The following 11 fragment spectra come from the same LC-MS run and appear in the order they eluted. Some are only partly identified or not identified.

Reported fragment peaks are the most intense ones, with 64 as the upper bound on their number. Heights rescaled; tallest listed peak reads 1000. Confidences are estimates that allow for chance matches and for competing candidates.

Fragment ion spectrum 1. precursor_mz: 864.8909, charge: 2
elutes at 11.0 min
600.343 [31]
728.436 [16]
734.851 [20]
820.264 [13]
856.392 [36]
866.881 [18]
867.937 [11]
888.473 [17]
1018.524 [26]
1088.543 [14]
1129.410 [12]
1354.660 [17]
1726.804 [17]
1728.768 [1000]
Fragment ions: y5 at 600.343, y7 at 888.473, y6 at 728.436, y9 at 1088.543, b9 at 1129.410
Best match: C[Carbamidomethyl]TDYTAEC[Carbamidomethyl]KPQVTR, strong, 90%
Calculated monoisotopic mass: 1727.7607 Da; Intensity explained: 7%

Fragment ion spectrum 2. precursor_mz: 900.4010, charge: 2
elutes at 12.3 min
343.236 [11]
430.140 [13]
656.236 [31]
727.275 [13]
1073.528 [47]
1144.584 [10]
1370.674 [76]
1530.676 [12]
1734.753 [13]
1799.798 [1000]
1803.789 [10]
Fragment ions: parent at 1799.798, y12 at 1370.674, y9 at 1073.528, b6 at 656.236, b7 at 727.275, b4 at 430.140, y13 at 1530.676, y3 at 343.236, y10 at 1144.584
Best match: [Glu->pyro-Glu]-EGTC[Carbamidomethyl]PEAPTDEC[Carbamidomethyl]KPVK, very weak, 35%

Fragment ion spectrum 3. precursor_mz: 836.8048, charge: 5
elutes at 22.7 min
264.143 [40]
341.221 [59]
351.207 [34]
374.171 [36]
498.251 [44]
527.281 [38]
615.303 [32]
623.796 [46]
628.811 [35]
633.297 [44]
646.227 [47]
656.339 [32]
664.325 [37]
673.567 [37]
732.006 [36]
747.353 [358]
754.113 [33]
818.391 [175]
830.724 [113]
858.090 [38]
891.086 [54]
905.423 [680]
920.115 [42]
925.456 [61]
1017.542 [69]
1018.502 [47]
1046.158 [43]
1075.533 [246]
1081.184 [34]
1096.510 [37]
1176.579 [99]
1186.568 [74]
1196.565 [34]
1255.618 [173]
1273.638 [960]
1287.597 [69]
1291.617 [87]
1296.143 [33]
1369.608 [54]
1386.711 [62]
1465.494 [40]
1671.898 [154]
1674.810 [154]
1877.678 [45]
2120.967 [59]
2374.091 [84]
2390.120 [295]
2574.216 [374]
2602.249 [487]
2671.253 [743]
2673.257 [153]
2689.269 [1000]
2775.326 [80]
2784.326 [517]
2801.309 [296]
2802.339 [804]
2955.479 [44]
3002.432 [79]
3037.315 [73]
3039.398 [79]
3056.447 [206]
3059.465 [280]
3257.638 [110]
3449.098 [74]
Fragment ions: b25-H2O at 2689.269, y12 at 1273.638, y8 at 905.423, y6 at 747.353, y10 at 1075.533, y7 at 818.391, y12-H2O at 1255.618, y11 at 1176.579, y13 at 1386.711, b3 at 341.221, y9 at 1018.502, int(PTGISA) at 527.281, y12-NH3^2+ at 628.811, y5-H2O at 615.303
Best match: [Carbamidomethyl]-IVAC[Carbamidomethyl]ASYKPSREESSSGSSHAVMDISLPTGISANEEDLK, very weak, 20%; alternatively IVAC[Carbamidomethyl]ASYKPSREESSSGSSHAVM[Carbamidomethyl]DISLPTGISANEEDLK, very weak, 10%; alternatively IVAC[Carbamidomethyl]ASYKPSREESSSGSSHAVMD[Carbamidomethyl]ISLPTGISANEEDLK, very weak, 5%

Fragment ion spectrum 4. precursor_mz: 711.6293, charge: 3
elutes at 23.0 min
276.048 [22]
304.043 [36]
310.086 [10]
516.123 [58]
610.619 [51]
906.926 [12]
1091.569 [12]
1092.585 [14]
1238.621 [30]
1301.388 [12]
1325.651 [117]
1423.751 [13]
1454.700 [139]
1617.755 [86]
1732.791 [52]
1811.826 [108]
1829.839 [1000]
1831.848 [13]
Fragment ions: y15 at 1829.839, y12 at 1454.700, y11 at 1325.651, y15-H2O at 1811.826, y13 at 1617.755, b4 at 516.123, y14 at 1732.791, y15^3+ at 610.619, b2 at 304.043, y10 at 1238.621, a2 at 276.048
Best match: C[Pyro-carbamidomethyl]C[Carbamidomethyl]PDYESFC[Carbamidomethyl]AEVKDNKK, weak, 40%

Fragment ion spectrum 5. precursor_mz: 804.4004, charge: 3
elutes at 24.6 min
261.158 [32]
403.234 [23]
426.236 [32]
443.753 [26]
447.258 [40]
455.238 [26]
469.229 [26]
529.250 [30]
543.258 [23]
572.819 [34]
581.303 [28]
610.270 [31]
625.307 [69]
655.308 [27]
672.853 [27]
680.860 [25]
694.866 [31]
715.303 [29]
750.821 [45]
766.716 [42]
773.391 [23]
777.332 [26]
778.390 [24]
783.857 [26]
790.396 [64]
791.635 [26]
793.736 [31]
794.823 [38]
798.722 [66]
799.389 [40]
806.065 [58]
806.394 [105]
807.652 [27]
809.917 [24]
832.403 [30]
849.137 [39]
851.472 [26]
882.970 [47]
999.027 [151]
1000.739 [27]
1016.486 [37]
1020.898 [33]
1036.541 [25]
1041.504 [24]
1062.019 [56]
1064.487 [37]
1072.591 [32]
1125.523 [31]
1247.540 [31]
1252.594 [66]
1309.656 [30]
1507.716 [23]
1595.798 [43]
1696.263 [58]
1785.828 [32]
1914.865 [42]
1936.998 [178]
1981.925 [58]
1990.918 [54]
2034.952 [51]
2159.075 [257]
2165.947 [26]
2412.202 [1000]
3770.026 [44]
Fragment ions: y18^2+ at 999.027, parent-NH3^3+ at 798.722, b18-NH3 at 2034.952, y4 at 447.258, y7^2+ at 426.236, y2 at 261.158, b11 at 1247.540, b7 at 777.332, y7 at 851.472
Best match: [Carbamyl]-AHYGGFTVQNEANKYQISVNK, very weak, 35%

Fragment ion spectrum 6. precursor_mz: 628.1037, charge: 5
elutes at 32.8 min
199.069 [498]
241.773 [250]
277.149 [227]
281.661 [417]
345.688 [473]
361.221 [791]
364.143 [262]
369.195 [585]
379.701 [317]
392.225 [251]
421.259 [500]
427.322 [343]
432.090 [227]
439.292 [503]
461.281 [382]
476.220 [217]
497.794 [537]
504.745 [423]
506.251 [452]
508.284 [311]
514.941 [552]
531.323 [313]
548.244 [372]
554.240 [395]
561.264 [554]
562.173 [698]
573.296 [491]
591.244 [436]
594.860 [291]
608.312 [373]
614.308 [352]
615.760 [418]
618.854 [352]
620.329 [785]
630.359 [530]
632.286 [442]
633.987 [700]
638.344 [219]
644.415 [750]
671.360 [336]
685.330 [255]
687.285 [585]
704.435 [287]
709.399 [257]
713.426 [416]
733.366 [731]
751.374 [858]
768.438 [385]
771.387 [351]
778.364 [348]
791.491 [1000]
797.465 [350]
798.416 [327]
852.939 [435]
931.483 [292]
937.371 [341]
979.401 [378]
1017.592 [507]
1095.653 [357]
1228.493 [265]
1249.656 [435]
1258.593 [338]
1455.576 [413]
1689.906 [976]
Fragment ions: y7 at 791.491, y6 at 644.415, b6-H2O^2+ at 369.195, y5 at 531.323
Best match: FQHQTLEN[Deamidated]GYDVYHSPQYHFLVSLGR, very weak, 30%; alternatively FQHQTLENGYDVYHSPQ[Deamidated]YHFLVSLGR, very weak, 15%

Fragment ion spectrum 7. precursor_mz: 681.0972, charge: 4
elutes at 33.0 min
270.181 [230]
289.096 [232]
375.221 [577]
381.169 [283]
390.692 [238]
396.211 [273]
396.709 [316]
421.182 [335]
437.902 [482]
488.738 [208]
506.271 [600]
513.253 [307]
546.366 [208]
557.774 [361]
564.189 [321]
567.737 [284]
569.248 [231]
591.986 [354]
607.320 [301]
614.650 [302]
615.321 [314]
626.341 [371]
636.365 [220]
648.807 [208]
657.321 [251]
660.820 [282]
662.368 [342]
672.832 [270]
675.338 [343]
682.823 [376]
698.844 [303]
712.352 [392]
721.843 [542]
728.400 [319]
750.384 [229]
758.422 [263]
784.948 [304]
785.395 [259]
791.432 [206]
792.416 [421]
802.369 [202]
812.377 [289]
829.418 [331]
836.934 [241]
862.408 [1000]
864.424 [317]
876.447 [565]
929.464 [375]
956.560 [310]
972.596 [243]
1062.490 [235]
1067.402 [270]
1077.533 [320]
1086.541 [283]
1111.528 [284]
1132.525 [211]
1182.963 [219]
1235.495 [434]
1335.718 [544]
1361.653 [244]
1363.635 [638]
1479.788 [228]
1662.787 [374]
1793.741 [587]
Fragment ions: no ion series assigned
Best match: unassigned

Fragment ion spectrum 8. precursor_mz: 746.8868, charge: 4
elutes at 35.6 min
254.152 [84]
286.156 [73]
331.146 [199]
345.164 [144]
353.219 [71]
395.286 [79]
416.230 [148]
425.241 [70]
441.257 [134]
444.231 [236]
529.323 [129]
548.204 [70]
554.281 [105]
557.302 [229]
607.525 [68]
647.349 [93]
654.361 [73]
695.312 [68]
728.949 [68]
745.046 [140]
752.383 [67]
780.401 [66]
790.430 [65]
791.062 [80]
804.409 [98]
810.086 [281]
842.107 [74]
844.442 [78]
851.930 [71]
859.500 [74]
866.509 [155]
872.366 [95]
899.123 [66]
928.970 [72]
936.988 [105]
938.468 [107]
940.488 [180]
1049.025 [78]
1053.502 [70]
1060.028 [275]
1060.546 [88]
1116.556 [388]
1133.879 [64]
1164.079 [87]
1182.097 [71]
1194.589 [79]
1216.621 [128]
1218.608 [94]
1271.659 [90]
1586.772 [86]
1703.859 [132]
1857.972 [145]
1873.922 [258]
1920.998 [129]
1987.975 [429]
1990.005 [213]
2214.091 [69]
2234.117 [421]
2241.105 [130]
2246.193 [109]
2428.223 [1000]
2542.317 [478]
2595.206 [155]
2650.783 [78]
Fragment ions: y21 at 2428.223, y17 at 1987.975, y19^2+ at 1116.556, y21^3+ at 810.086, y18^2+ at 1060.028, b4 at 444.231, b5 at 557.302, int(AC[Carbamidomethyl]V) at 331.146, y8 at 940.488, b8 at 866.509, a4 at 416.230, b3 at 345.164, int(PVLM) at 441.257, y16^2+ at 936.988, y11^2+ at 647.349, b6 at 654.361, y14^2+ at 851.930, y19-H2O at 2214.091
Best match: IAC[Carbamidomethyl]VLPVLMDGIQSH[Carbamidomethyl]PQKPFYTVGEK, very weak, 35%

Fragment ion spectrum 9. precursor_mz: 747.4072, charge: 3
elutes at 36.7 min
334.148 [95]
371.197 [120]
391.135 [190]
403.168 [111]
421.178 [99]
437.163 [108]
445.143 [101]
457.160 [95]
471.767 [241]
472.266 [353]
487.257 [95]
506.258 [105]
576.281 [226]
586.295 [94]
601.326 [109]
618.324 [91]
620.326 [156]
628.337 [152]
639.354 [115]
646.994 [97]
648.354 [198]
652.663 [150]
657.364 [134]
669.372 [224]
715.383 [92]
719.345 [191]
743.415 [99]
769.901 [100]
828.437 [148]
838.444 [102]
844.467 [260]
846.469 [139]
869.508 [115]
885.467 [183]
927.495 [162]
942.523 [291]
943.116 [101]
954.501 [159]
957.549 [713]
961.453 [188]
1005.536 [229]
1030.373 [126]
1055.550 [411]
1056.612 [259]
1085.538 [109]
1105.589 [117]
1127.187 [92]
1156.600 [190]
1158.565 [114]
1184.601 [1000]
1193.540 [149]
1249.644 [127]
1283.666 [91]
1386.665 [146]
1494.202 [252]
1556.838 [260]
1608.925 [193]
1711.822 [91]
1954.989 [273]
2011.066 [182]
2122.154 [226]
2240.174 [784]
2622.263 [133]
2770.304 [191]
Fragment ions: b10 at 1184.601, y8 at 957.549, b9 at 1055.550, y7 at 844.467, y9 at 1056.612, y18-NH3 at 2122.154, y5 at 648.354, y14 at 1608.925, b3 at 391.135, a10 at 1156.600, b8 at 927.495, b7 at 828.437, y11^2+ at 657.364, b15-H2O^2+ at 838.444, y6-H2O at 743.415, b11 at 1283.666
Best match: TEC[Carbamidomethyl]IKPVVQEVLT[Dehydrated]ITPFQR, moderate, 65%; alternatively TEC[Carbamidomethyl]IKPVVQEVLTIT[Dehydrated]PFQR, very weak, 15%

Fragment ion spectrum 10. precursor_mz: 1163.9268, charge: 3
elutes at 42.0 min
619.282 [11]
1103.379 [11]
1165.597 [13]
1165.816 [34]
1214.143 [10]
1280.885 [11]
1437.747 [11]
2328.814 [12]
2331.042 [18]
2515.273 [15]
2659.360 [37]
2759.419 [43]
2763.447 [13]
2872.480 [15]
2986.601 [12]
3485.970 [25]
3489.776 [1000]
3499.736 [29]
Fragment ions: parent at 3489.776, y25 at 2759.419, b24 at 2659.360, y26 at 2872.480, b10 at 1165.597
Best match: DQFNLIVFSTEATQWRPSLVPASAENVN[Deamidated]KAR, very weak, 15%; alternatively DQFNLIVFSTEATQWRPSLVPASAEN[Deamidated]VNKAR, very weak, 15%; alternatively DQFN[Deamidated]LIVFSTEATQWRPSLVPASAENVNKAR, very weak, 5%

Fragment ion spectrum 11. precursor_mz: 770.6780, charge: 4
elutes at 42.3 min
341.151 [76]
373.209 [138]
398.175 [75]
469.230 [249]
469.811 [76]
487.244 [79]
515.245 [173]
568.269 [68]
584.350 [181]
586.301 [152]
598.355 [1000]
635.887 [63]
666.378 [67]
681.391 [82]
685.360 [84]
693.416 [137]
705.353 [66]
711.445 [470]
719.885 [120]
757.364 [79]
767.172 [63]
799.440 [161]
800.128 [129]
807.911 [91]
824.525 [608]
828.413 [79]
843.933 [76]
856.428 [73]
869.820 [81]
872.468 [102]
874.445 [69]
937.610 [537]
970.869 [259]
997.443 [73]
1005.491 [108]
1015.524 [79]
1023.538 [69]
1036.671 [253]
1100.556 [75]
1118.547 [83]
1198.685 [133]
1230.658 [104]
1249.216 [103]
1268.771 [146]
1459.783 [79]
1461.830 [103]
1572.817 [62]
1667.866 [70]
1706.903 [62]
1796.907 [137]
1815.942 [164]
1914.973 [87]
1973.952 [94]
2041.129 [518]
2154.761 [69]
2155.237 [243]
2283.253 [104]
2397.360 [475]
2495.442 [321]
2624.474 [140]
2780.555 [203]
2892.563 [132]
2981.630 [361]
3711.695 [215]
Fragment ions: no ion series assigned
Best match: not identified

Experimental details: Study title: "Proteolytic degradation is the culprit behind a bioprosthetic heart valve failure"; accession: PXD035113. This sample is of Homo sapiens origin. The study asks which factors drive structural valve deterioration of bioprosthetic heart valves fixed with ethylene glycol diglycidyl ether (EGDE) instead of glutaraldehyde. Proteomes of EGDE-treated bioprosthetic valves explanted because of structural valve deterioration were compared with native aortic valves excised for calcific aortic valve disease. Protein cleavage by trypsin. These spectra were measured on maXis.